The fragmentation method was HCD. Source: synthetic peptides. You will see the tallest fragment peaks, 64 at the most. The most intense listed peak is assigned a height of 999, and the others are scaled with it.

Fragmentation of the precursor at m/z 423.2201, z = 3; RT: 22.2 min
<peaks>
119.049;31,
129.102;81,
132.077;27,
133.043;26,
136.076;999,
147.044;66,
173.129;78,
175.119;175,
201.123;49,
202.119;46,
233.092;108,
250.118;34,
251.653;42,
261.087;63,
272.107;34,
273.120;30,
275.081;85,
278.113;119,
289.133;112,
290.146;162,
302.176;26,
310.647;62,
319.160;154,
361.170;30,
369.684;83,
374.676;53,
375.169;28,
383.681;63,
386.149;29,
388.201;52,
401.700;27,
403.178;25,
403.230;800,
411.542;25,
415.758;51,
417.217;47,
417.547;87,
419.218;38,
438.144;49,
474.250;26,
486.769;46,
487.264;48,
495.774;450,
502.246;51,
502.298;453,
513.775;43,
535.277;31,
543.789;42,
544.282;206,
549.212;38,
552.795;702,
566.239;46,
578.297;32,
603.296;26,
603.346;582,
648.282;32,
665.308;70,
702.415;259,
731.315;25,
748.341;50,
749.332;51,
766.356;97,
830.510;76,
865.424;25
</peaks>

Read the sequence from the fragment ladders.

The precursor, m/z 423.2201 with charge state 3+, has neutral mass 1266.638 Da.

y-ion ladder, read starting at the C-terminus, from H2O plus a proton (19.018):
y1 175.119: +156.101 = R
y2 290.146: +115.027 = D
y3 403.230: +113.084 = L/I
y4 502.298: +99.068 = V
y5 603.346: +101.048 = T
y6 702.415: +99.069 = V
y7 830.510: +128.095 = K
Step from the final y ion to the whole peptide (MH+): 437.14 = a gap, not read here

b series, read from the N-terminus, beginning at a proton (1.007):
b2 278.113: +277.106 = maybe N + Y; order not shown
b3 438.144: +160.031 = C(+57.02)
b4 566.239: +128.095 = K
b5 665.308: +99.069 = V
b6 766.356: +101.048 = T
b7 865.424: +99.068 = V
Subtracting water and the last b ion from MH+: 384.21 = a gap, not read here

These singly charged ions give only part of the sequence: (277.106 Da)C(cam)KVTVLDR. Any L could be I.

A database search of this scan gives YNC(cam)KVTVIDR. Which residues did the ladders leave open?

277.106 Da is YN, whose residues add up to 277.106.
Whole peptide: calculated 1266.639 Da, measured 1266.638.

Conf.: 99%
Fragment assignments:
133.043: C(cam) immonium
136.076: Y immonium
173.129: int(VT-CO)
175.119: y1
201.123: int(VT)
202.119: y3²⁺
250.118: a2
251.653: y4²⁺
261.087: b2-NH3
273.120: y2-NH3
275.081: int(NC(cam))
278.113: b2
289.133: int(C(cam)K)
290.146: y2
302.176: y5²⁺
374.676: b6-H2O²⁺
375.169: b6-NH3²⁺
383.681: b6²⁺
388.201: int(C(cam)KV)
403.178: int(NC(cam)K)
403.230: y3
415.758: y7²⁺
417.217: precursor-H2O³⁺
417.547: precursor-NH3³⁺
438.144: b3
486.769: y8-H2O²⁺
487.264: y8-NH3²⁺
495.774: y8²⁺
502.246: int(NC(cam)KV)
502.298: y4
543.789: y9-H2O²⁺
544.282: y9-NH3²⁺
549.212: b4-NH3
552.795: y9²⁺
566.239: b4
603.346: y5
648.282: b5-NH3
665.308: b5
702.415: y6
748.341: b6-H2O
749.332: b6-NH3
766.356: b6
830.510: y7
865.424: b7